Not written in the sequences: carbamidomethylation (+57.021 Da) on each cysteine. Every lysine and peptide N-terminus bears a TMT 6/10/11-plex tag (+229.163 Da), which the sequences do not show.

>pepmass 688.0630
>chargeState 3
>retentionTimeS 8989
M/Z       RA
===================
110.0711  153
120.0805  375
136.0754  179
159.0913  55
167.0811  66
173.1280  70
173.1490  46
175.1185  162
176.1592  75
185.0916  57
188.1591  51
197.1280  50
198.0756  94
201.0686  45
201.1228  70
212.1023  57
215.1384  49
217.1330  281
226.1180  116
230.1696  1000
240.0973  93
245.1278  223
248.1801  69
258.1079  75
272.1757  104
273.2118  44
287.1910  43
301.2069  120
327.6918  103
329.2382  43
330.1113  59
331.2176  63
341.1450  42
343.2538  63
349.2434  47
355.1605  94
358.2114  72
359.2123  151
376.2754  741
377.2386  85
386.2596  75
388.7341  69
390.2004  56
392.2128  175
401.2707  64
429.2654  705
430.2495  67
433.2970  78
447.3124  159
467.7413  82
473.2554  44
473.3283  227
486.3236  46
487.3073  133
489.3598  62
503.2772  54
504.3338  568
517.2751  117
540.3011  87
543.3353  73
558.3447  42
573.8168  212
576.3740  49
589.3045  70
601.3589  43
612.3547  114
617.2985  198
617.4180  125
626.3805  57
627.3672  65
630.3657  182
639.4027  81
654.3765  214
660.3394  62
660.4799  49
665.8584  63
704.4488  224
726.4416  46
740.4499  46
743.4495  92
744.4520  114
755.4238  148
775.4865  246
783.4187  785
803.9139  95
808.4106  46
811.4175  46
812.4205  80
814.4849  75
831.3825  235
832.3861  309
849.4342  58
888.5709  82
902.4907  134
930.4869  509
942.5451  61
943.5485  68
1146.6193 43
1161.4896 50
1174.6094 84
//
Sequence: AQPQEFPFLASIQK
Confidence: confident, 99%
Alternatives: none in contention
Chemical formula: C91[13C]8H154N20[15N]2O25 | Monoisotopic mass: 2061.1665 Da | Intensity explained: 49% | Neutral mass: 2061.167 Da
Assignments:
120.0805 → immonium F
230.1696 → tag ion
273.2118 → a(1)+
301.2069 → b(1)+
355.1605 → int(PQE)
358.2114 → int(PFL)
376.2754 → y(1)+
401.2707 → a(2)+
429.2654 → b(2)+
486.3236 → y(2)-H2O+
487.3073 → y(2)-NH3+
504.3338 → y(2)+
617.4180 → y(3)+
626.3805 → a(4)+
654.3765 → b(4)+
704.4488 → y(4)+
755.4238 → a(5)+
775.4865 → y(5)+
783.4187 → b(5)+
888.5709 → y(6)+
902.4907 → a(6)+
930.4869 → b(6)+
1146.6193 → a(8)+
1174.6094 → b(8)+
Another precursor seems to contribute: EALSLAQMQEQTLQLEQQAK/4 at m/z 687.13, with b(2)+ 430.2495, y(2)+ 447.3124, b(3)+ 543.3353, b(4)+ 630.3657, b(5)+ 743.4495, b(6)+ 814.4849, b(7)+ 942.5451

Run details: Sample source (organism): Sus scrofa domesticus. The sample: material: lung tissue; tmt mix: control and hydrogen sulfide inhalation lung samples; fraction: fraction 4. Proteins were digested with trypsin. Instrument: Orbitrap Fusion Lumos; fragmentation: HCD.